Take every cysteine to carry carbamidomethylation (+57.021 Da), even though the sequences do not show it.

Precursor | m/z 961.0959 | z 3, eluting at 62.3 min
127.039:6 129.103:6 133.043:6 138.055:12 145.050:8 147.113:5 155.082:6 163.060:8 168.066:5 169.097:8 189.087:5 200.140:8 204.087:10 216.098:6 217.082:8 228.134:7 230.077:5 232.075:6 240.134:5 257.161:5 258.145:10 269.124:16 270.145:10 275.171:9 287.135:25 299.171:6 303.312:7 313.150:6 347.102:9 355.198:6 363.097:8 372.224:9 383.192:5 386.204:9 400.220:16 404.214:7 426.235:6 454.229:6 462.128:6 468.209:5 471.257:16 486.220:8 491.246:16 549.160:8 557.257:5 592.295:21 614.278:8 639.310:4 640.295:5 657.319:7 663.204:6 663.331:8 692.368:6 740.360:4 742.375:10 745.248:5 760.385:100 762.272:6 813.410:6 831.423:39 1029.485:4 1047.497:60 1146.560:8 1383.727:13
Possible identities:
1) ATNLAGETESVSDCADNVSEAPATSEQK: very strong
Formula: C114H185N33O52S
Error: +3.2 ppm
Intensity explained: 81%
Bond coverage: 14 of 27
Species: Mus musculus
Order taken from the database: A1-N3, G6-E7, T8-N17, S19-E20
Annotated peaks: 147.113: y1 +K, 275.171: y2 +Q, 404.214: y3 +E, 491.246: y4 +S, 592.295: y5 +T, 663.331: y6 +A, 760.385: y7 +P, 831.423: y8 +A, 1047.497: y10 +SE, 1146.560: y11 +V, 287.135: b3 +ATN, 400.220: b4 +L, 471.257: b5 +A, 657.319: b7 +GE, 129.103: y1-H2O, 257.161: y2-H2O, 258.145: y2-NH3, 386.204: y3-H2O, 742.375: y7-H2O, 813.410: y8-H2O, 1029.485: y10-H2O, 155.082: b2-H2O, 269.124: b3-H2O, 383.192: b4-NH3, 454.229: b5-NH3, 639.310: b7-H2O, 640.295: b7-NH3, 740.360: b8-H2O, 372.224: a4, 169.097: AP internal, 189.087: TS internal, 200.140: NL-CO internal, 216.098: TN internal, 217.082: ES internal, 228.134: NL internal, 230.077: DN internal, 232.075: CA internal, 240.134: APA internal, 270.145: PAT internal, 299.171: NLA internal, 347.102: DCA internal, 363.097: SDC internal, 462.128: DCAD internal, 486.220: PATSE internal, 614.278: PATSEQ internal, 133.043: immonium C(cam)

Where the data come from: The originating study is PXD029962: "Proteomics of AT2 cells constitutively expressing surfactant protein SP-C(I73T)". The origin of the sample is Mus musculus. Sample conditions: strain: C57BL/6J; material: isolated lung alveolar type 2 cells; genotype: Sftpc I73T knock-in (I73T/CreERT). Digest: trypsin. Acquisition: HCD on Q Exactive HF.